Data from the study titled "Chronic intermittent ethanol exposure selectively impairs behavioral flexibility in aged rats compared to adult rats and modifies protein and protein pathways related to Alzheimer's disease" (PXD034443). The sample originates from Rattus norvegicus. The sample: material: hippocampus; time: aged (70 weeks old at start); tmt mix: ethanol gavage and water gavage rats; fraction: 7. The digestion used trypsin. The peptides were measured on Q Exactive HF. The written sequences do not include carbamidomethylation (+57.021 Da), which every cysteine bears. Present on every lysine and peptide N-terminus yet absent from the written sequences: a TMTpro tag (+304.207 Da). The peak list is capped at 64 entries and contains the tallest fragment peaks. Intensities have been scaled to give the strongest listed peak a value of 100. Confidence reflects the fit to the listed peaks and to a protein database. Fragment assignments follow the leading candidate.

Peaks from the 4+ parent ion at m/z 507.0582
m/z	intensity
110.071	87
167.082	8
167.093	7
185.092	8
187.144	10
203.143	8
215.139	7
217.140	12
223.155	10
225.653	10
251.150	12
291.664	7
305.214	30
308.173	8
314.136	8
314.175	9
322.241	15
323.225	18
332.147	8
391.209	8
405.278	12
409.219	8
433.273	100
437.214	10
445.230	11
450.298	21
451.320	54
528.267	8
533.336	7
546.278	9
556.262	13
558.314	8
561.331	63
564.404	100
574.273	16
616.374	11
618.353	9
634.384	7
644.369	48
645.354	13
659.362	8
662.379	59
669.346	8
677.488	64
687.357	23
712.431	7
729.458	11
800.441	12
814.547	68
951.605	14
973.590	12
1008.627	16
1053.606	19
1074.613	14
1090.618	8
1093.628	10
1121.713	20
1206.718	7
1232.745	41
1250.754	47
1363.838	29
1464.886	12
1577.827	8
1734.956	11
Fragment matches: [(451.320, "y1 +K"), (564.404, "y2 +L"), (677.488, "y3 +I"), (814.547, "y4 +H"), (951.605, "y5 +H"), (1008.627, "y6 +G"), (1121.713, "y7 +L"), (1250.754, "y8 +E"), (1363.838, "y9 +I"), (1464.886, "y10 +T"), (433.273, "b1 +Q"), (561.331, "b2 +Q"), (662.379, "b3 +T"), (1074.613, "b7"), (1232.745, "y8-H2O"), (644.369, "b3-H2O"), (645.354, "b3-NH3"), (405.278, "a1"), (533.336, "a2"), (634.384, "a3"), (187.144, "TI-CO internal"), (215.139, "TI internal"), (223.155, "HI-CO internal"), (251.150, "HI internal"), (308.173, "LGH internal"), (332.147, "GHH internal"), (437.214, "ELGH internal"), (445.230, "LGHH internal"), (110.071, "Imm-H"), (305.214, "tag ion")]
Sequence: QQTIELGHHILK
Estimated confidence: very high, 99%
Modifications: only the fixed ones
Chemical formula: C79[13C]14H155N21[15N]4O24
Theoretical neutral mass: 2024.2028 Da
Matched intensity: 73%
Bonds covered: 11 of 11
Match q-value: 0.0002
Measured neutral mass: 2024.204 Da
Order not shown by the fragments: none